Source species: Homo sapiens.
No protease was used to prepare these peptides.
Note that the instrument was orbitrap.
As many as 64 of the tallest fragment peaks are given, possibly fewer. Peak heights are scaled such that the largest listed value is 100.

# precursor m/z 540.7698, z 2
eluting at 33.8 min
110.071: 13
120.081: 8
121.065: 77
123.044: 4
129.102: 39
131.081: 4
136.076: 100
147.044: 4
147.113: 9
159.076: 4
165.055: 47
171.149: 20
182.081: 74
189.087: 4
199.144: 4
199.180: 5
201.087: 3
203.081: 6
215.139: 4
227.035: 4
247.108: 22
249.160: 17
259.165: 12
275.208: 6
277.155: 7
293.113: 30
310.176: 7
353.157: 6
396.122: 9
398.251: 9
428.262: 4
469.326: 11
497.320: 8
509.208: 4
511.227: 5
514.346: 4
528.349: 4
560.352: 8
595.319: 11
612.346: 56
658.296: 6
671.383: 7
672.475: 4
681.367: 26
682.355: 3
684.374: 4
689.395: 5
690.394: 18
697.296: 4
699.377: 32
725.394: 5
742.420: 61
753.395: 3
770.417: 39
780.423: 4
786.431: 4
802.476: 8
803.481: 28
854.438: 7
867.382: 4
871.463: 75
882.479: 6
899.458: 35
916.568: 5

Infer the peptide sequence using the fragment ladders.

Given a precursor m/z of 540.7698 and a charge of 2+, the neutral mass equals 1079.525 Da.

Take a proton (1.007) as the start and read the b series from the N-terminus:
b ion 398.251: +397.244 = a gap, left open
b ion 497.320: +99.069 = V
b ion 612.346: +115.026 = D
b ion 699.377: +87.031 = S
b ion 770.417: +71.040 = A
b ion 899.458: +129.041 = E
From the last b ion to the whole peptide (MH+, less water): 163.06 = Y

From these steps alone: [397.244 Da]VDSAEY.

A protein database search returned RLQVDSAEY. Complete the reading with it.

RLQ weighs 397.244, for the gap of 397.244.
The whole peptide comes to 1079.525 Da, against 1079.525 measured.

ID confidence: very strong
Peak annotations: internal SA-CO = 131.081, Y immonium = 136.076, internal SA = 159.076, y1+ = 182.081, internal AE = 201.087, b4++ = 249.160, y2-H2O+ = 293.113, b3+ = 398.251, a4+ = 469.326, b4+ = 497.320, b5-NH3+ = 595.319, b5+ = 612.346, a6+ = 671.383, b6-H2O+ = 681.367, b6-NH3+ = 682.355, b6+ = 699.377, a7+ = 742.420, b7-NH3+ = 753.395, b7+ = 770.417, a8+ = 871.463, b8+ = 899.458